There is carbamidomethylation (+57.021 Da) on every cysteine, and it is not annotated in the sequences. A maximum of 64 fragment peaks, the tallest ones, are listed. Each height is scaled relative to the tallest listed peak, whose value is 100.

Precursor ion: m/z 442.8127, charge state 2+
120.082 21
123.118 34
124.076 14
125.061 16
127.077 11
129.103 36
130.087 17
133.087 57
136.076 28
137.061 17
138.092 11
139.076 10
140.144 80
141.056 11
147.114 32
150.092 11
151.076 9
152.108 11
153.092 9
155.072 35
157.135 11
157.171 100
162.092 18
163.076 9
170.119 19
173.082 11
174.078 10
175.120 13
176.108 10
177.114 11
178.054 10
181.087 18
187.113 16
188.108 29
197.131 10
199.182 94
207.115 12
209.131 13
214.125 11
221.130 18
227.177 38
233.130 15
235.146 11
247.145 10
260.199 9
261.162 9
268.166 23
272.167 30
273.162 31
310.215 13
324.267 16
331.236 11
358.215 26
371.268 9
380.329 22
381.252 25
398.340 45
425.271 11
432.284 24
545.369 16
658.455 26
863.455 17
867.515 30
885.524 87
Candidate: LLILTAIK, probable
Elemental formula: C43H81N9O10; Mass error: +0.2 ppm; Bond coverage: 6 of 7; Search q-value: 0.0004; Neutral mass: 883.611 Da; Termini: one end was not made by the enzyme; Stretches of unproven order: none
Ion assignments: 129.103: y1-18, 130.087: y1-17, 147.114: y1, 199.182: a2, 227.177: b2, 260.199: y2, 331.236: y3, 432.284: y4, 545.369: y5, 658.455: y6

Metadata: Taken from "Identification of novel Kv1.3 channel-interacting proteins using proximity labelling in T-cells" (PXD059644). Organism(s): Homo sapiens. The sample: strain: Jurkat clone E6-1; material: cells; medium: RPMI-1640 with 10% FBS. Protease for the digest: trypsin. The data come from Q Exactive. Fragments with a clear isotope pattern were recalculated as singly charged ions.